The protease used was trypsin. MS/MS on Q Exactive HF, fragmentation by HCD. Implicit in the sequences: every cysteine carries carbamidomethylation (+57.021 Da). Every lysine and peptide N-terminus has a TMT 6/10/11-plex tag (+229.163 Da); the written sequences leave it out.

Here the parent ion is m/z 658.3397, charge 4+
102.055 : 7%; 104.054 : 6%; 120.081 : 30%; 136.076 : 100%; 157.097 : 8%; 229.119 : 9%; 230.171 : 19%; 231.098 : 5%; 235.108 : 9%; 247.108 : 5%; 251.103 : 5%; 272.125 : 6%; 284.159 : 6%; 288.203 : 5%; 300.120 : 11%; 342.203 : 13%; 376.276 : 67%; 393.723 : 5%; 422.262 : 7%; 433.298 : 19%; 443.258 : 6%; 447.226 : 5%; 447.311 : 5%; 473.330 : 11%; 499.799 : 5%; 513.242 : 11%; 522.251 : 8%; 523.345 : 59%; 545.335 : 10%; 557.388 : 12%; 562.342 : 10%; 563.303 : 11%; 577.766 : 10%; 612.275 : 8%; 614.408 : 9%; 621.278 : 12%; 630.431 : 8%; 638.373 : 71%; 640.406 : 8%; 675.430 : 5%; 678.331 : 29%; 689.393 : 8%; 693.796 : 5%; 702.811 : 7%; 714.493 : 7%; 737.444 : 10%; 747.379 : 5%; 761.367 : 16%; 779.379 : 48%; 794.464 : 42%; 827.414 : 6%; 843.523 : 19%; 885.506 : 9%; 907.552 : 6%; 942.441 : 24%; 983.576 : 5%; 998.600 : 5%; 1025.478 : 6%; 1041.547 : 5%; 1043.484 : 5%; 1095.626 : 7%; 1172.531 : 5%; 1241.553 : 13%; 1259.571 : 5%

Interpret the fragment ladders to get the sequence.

Precursor record: m/z 658.3397 | charge 4+ | neutral mass 2629.330 Da.

y fragments, read from the C-terminus, starting with one water and one proton (19.018):
y1 376.276: +357.258 = K(+229.16)
y2 523.345: +147.069 = F
y3 638.373: +115.028 = D
y4 737.444: +99.071 = V
y5 794.464: +57.020 = G
y6 907.552: +113.088 = L/I
y8 1095.626: +188.074 = possibly G + M, or S + T (order not shown)
From the end of the y ladder to the whole peptide (MH+): 1534.71 = residues not identified by this step

b ions, from the N-terminus, starting at a proton (1.007):
b? 563.303: +562.296 = possibly F + W, or M(+15.99) + W, after taking off the terminal +229.16 (order not shown)
b? 678.331: +115.028 = D
b? 779.379: +101.048 = T
b? 942.441: +163.062 = Y
b? 1043.484: +101.043 = T
b? 1172.531: +129.047 = E
b? 1259.571: +87.040 = S

b 1259.571 plus y 1095.626 differs from the neutral mass plus two protons by 276.15 = possibly L/I + Y (order not shown)

Sequence with mass gaps: (562.296 Da)DTYTES(276.15 Da)(188.074 Da)LGVDFK. L is written for L/I.

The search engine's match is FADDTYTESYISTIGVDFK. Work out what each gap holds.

[+229.1629]-FAD accounts for the 562.296 gap (calc. 562.295).
YI accounts for the 276.15 gap (calc. 276.147).
ST accounts for the 188.074 gap (calc. 188.080).
Peptide mass: 2629.321 Da (calculated).

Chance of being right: 99%
Fragment assignments: 102.055 is immonium E, 120.081 is immonium F, 136.076 is immonium Y, 157.097 is internal-GV, 230.171 is intact tag, 231.098 is internal-TE, 251.103 is internal-SY, 272.125 is internal-GVD, 376.276 is y1, 523.345 is y2, 563.303 is b3, 638.373 is y3, 678.331 is b4, 737.444 is y4, 761.367 is b5-H2O, 779.379 is b5, 794.464 is y5, 907.552 is y6, 942.441 is b6, 1025.478 is b7-H2O, 1043.484 is b7, 1095.626 is y8, 1172.531 is b8, 1241.553 is b9-H2O, 1259.571 is b9